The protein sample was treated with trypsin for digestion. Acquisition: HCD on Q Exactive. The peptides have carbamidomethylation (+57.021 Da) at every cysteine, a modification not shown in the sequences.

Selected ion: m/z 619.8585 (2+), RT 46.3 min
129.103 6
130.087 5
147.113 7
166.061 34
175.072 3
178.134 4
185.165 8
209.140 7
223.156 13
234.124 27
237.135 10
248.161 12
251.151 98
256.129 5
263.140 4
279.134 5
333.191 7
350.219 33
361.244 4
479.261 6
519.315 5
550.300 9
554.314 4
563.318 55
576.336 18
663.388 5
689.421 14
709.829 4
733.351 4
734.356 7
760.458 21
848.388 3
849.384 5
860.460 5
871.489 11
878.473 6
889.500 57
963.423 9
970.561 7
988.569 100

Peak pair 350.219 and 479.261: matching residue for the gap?
The gap is 129.042, which matches glutamate (E), residue mass 129.043.

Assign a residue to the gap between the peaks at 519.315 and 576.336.
The two peaks differ by 57.021; this matches glycine (G), residue mass 57.021.

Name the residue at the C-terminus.
The residue is lysine (K).

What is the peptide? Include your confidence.
IHVEALGGTLTK (prob. 99%)

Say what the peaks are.
129.10 → y1-H2O
130.09 → y1-NH3
147.11 → y1
209.14 → internal HV-CO
223.16 → a2
237.14 → internal HV
248.16 → y2
251.15 → b2
350.22 → b3
361.24 → y3
479.26 → b4
519.32 → y5
550.30 → b5
554.31 → y11-H2O++
563.32 → y11++
576.34 → y6
663.39 → b6
689.42 → y7
760.46 → y8
860.46 → b9-H2O
871.49 → y9-H2O
878.47 → b9
889.50 → y9
970.56 → y10-H2O
988.57 → y10

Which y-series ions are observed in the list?
y1, y2, y3, y5, y6, y7, y8, y9, y10 and y11.

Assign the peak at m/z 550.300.
m/z 550.300 is due to b5, that is, the first 5 residues (IHVEA), charge 1+.

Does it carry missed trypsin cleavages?
None were missed.

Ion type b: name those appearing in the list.
b2, b3, b4, b5, b6 and b9.